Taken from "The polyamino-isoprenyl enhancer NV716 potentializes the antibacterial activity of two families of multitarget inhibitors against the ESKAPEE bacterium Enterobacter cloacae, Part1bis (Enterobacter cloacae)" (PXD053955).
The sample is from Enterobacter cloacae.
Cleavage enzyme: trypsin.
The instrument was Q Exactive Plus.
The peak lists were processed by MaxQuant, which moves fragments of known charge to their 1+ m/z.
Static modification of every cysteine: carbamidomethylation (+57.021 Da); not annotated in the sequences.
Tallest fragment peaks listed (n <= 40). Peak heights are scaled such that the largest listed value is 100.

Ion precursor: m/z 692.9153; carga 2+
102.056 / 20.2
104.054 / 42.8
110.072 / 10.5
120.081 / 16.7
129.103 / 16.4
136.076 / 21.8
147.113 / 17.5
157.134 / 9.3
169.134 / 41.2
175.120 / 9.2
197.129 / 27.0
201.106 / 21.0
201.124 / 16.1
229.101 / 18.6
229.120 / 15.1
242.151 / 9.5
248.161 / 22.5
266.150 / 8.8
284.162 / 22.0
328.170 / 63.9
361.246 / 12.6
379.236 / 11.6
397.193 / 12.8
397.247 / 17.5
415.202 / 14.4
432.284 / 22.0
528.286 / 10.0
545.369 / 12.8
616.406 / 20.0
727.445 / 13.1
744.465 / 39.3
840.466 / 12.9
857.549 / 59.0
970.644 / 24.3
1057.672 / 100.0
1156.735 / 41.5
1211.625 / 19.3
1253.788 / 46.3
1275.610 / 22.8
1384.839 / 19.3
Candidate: MPVSLIQALALTK (prob. 0.99)
Chemical formula: C63H113N15O17S
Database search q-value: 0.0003
Source protein: Fumarate hydratase class II (fumC, A0A2T4Y140)
Species: Enterobacter cloacae
Observed mass: 1383.816 Da
Fragment ions: y10 = 1057.672; b3 = 328.170; y8 = 857.549; y12 = 1253.788; immonium M = 104.054; y11 = 1156.735; PV-CO internal = 169.134; y7 = 744.465; PV internal = 197.129; y2 = 248.161; PVS internal = 284.162; y4 = 432.284; a2 = 201.106; y6 = 616.406; b2 = 229.101; PVSL internal = 397.247; y1 = 147.113; y1-H2O = 129.103; SL internal = 201.124; b4 = 415.202; y7-NH3 = 727.445; b8 = 840.466; y5 = 545.369; b4-H2O = 397.193; y3 = 361.246; b5 = 528.286; IQ internal = 242.151; PVS-H2O internal = 266.150